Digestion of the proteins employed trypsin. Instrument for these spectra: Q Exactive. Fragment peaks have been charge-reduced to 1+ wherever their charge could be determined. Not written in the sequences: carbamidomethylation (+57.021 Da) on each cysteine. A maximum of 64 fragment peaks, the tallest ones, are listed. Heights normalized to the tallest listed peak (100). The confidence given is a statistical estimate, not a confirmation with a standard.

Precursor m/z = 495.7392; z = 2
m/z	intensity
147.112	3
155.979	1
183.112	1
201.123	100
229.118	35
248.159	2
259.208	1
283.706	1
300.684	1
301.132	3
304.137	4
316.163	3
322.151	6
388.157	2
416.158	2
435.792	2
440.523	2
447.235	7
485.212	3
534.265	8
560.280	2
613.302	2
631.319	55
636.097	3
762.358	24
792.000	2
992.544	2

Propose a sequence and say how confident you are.
DIMPSHYK - 0.99

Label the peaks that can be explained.
ion	m/z
y1	147.112
a2	201.123
b2	229.118
int PSH-H2O	304.137
y5^2+	316.163
int PSH	322.151
y3	447.235
int PSHY	485.212
y4	534.265
y5-H2O	613.302
y5	631.319
y6	762.358